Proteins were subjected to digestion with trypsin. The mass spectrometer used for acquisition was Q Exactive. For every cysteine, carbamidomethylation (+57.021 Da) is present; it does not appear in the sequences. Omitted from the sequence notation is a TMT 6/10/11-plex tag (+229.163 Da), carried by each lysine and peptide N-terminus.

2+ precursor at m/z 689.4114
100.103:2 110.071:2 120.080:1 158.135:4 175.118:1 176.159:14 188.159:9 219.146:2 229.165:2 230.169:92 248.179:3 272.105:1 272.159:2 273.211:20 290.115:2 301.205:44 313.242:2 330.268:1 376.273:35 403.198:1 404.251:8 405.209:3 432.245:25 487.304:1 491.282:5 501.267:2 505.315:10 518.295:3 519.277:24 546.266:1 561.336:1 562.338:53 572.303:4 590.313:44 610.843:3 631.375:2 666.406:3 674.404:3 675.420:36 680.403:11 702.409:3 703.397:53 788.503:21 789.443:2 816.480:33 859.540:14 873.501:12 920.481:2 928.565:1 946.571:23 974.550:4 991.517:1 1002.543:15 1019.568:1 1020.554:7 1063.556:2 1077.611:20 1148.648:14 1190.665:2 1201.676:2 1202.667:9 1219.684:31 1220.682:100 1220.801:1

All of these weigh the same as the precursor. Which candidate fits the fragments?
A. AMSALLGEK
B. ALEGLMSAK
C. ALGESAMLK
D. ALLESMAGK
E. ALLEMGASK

Answer: A
How many b and y ions does each candidate match? 16 for A, 4 for B, 4 for C, 4 for D and 4 for E.

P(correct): 99%
Fragment ions:
230.169 intact tag
703.397 b_5
562.338 y_3
301.205 b_1
590.313 b_4
675.420 y_4
376.273 y_1
816.480 b_6
432.245 b_2
519.277 b_3
946.571 y_7
788.503 y_5
273.211 a_1
1077.611 y_8
1002.543 b_8
859.540 y_6
873.501 b_7
680.403 prec-H2O 2+
505.315 y_2
404.251 a_2
491.282 a_3
572.303 b_4-H2O
974.550 a_8
290.115 int MSA
501.267 b_3-H2O
272.159 int SAL
928.565 y_7-H2O
403.198 int MSAL
487.304 y_2-H2O
272.105 int MSA-H2O